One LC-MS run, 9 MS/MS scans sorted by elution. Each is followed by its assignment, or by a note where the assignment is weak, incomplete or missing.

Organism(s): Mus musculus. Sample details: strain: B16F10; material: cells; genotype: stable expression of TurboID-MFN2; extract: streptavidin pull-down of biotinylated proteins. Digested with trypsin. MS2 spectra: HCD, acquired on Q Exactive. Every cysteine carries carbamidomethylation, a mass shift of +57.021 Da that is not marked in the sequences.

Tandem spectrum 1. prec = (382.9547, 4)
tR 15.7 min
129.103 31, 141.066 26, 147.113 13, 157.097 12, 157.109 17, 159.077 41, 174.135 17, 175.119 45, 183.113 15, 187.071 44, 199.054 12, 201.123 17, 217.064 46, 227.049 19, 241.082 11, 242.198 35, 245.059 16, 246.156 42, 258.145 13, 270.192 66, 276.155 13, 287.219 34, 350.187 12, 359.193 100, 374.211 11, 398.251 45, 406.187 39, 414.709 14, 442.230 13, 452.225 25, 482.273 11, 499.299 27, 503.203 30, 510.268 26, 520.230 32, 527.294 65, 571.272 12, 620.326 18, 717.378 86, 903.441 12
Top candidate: RIQEVGEPSKEEK
Confidence: almost certain, 99%
What each peak is:
129.103: y1-H2O
147.113: y1
157.097: internal VG
159.077: internal GE-CO
187.071: internal GE
242.198: a2
258.145: y2-H2O
270.192: b2
276.155: y2
350.187: y6-H2O^2
359.193: y6^2
398.251: b3
414.709: y7-H2O^2
442.230: internal EPSK
452.225: y8^2
499.299: a4
510.268: b4-NH3
527.294: b4
571.272: internal PSKEE
620.326: y5
717.378: y6
903.441: y8

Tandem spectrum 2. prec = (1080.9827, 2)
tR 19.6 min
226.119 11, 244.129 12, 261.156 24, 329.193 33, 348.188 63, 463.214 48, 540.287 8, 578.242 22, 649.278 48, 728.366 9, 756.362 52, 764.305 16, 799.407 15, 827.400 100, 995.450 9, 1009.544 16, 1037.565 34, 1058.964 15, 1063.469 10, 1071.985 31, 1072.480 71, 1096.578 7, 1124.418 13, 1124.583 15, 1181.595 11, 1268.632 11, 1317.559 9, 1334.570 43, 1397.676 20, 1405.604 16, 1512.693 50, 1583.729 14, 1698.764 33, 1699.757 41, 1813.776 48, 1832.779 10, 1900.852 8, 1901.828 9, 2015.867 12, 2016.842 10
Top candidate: TARPNSEAPLSGSEDADDSNK
Confidence: almost certain, 99%
What each peak is:
244.129: y2-NH3
261.156: y2
329.193: b3
348.188: y3
463.214: y4
540.287: b5
578.242: y5
649.278: y6
728.366: a7
756.362: b7
764.305: y7
799.407: a8
827.400: b8
1071.985: parent-H2O^2
1072.480: parent-NH3^2
1181.595: b12
1268.632: b13
1334.570: y13
1397.676: b14
1405.604: y14
1512.693: b15
1583.729: b16
1698.764: b17
1699.757: b17 isotope
1813.776: b18
1832.779: y18

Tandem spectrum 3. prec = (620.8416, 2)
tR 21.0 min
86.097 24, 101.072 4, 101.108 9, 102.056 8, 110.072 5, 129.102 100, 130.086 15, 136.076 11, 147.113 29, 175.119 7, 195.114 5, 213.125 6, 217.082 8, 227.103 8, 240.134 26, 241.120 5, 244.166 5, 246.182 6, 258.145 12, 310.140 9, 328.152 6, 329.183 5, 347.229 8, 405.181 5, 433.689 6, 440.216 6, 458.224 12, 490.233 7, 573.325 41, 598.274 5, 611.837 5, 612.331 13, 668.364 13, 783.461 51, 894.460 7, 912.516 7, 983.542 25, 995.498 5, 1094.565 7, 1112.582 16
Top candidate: KEAEPLPETVK
Confidence: almost certain, 99%
What each peak is:
86.097: L/I immonium
101.108: a1
102.056: E immonium
129.102: y1-H2O
130.086: y1-NH3
147.113: y1
227.103: internal EP
240.134: b2-H2O
241.120: b2-NH3
246.182: y2
258.145: b2
310.140: internal PET-H2O
328.152: internal PET
329.183: b3
347.229: y3
440.216: b4-H2O
458.224: b4
573.325: y5
611.837: parent-H2O^2
612.331: parent-NH3^2
668.364: b6
783.461: y7
894.460: b8
912.516: y8
983.542: y9
995.498: b9
1094.565: b10
1112.582: y10

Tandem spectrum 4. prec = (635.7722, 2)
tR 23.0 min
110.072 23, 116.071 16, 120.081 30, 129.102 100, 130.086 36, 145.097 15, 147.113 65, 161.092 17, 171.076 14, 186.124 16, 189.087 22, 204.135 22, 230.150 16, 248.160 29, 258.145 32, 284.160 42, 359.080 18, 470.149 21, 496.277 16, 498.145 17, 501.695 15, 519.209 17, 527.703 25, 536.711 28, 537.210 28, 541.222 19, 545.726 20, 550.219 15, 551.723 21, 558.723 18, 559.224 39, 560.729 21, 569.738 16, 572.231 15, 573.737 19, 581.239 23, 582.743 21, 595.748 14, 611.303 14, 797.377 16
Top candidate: (-17.03)-QM(+15.99)QSSFTASER
Confidence: about even, 60%
What each peak is:
120.081: F immonium
797.377: y7

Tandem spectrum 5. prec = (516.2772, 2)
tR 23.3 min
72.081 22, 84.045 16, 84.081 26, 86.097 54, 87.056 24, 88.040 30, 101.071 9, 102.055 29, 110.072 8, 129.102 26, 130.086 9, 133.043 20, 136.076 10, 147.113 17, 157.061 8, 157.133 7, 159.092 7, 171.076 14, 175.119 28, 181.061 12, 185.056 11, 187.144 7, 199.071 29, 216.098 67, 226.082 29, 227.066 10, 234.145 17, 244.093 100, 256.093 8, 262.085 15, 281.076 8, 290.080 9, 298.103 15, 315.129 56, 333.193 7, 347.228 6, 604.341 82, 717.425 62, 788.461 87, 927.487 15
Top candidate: NEALSTQLR
Confidence: almost certain, 99%
What each peak is:
84.045: E-H2O immonium
86.097: L/I immonium
87.056: a1
101.071: Q immonium
102.055: E immonium
175.119: y1
216.098: a2
226.082: b2-H2O
227.066: b2-NH3
244.093: b2
298.103: b3-NH3
315.129: b3
604.341: y5
717.425: y6
788.461: y7

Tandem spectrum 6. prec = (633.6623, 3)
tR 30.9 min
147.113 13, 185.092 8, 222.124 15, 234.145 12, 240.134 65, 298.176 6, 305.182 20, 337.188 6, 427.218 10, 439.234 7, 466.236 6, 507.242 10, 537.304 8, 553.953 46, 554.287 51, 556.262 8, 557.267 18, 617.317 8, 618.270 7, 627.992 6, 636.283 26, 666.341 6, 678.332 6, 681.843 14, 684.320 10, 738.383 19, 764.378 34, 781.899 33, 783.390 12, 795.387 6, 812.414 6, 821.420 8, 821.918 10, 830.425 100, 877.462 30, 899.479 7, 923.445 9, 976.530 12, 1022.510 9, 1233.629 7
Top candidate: (-17.03)-QKPSLEEQVIKESDASK
Confidence: almost certain, 99%
What each peak is:
147.113: y1
185.092: internal PS
222.124: b2-H2O
234.145: y2
240.134: b2
298.176: internal PSL
305.182: y3
337.188: b3
427.218: internal PSLE
439.234: y8^2
507.242: y5
537.304: b5
553.953: y15^3
554.287: y15^3 isotope
556.262: internal PSLEE
617.317: y11^2
618.270: y6-H2O
636.283: y6
666.341: b6
681.843: y12^2
684.320: internal PSLEEQ
738.383: y13^2
764.378: y7
781.899: y14^2
795.387: b7
821.420: y15-H2O^2
821.918: y15-NH3^2
830.425: y15^2
877.462: y8
923.445: b8
976.530: y9
1022.510: b9
1233.629: y11

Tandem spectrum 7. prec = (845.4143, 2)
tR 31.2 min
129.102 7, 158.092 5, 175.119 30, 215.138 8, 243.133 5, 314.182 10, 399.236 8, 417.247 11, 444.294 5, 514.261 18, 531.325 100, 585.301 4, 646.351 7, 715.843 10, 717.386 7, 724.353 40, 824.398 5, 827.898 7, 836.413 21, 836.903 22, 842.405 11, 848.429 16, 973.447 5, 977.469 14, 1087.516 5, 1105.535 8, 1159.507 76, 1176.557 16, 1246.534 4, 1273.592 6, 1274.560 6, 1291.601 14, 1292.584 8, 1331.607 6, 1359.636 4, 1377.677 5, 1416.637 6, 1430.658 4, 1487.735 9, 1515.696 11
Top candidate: IERDAQEMADSLGVR
Confidence: almost certain, 99%
What each peak is:
158.092: y1-NH3
175.119: y1
215.138: a2
243.133: b2
314.182: y3-NH3
399.236: b3
444.294: y4
514.261: b4
531.325: y5
585.301: b5
646.351: y6
715.843: y13-NH3^2
717.386: y7
724.353: y13^2
824.398: b7-H2O
836.413: parent-H2O^2
836.903: parent-NH3^2
842.405: b7
848.429: y8
973.447: b8
977.469: y9
1087.516: y10-H2O
1105.535: y10
1159.507: b10
1176.557: y11
1246.534: b11
1273.592: y12-H2O
1274.560: y12-NH3
1291.601: y12
1359.636: b12
1416.637: b13
1430.658: y13-NH3
1515.696: b14

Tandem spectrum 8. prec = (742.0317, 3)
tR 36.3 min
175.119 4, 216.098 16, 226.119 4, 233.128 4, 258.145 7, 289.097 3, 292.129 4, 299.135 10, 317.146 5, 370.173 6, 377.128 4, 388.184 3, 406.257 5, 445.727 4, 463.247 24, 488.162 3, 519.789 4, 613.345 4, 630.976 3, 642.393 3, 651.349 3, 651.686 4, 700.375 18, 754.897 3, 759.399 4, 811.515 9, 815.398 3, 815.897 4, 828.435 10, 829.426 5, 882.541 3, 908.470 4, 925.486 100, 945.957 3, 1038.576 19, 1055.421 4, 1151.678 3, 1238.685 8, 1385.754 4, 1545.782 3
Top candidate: TNTAYQCFSILPQSSTHIR
Confidence: almost certain, 99%
What each peak is:
175.119: y1
216.098: b2
226.119: internal PQ
289.097: internal QC
292.129: internal YQ
299.135: b3-H2O
317.146: b3
370.173: b4-H2O
388.184: b4
463.247: y8^2
519.789: y9^2
613.345: y5
700.375: y6
828.435: y7
925.486: y8
945.957: y16-NH3^2
1038.576: y9
1055.421: b9-H2O
1238.685: y11
1385.754: y12
1545.782: y13

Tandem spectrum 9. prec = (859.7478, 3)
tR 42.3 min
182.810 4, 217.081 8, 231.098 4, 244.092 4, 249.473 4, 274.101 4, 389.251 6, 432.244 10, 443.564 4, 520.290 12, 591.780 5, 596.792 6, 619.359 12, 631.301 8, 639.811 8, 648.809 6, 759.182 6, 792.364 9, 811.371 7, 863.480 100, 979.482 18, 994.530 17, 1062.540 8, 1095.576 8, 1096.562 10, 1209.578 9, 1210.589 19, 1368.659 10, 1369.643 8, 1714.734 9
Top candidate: KGPPLGGGEGETESADTMPFVMLTR
Confidence: highly likely, 90%
What each peak is:
217.081: internal ES
231.098: internal ET
244.092: internal GGE
274.101: internal SAD
389.251: y3
432.244: y7^2
520.290: y4
596.792: y10-H2O^2
619.359: y5
639.811: b14-H2O^2
648.809: b14^2
792.364: b17^2
863.480: y7
979.482: b11
994.530: y8
1062.540: b12-H2O
1095.576: y9
1209.578: b13
1210.589: y10
1368.659: y12
1714.734: b18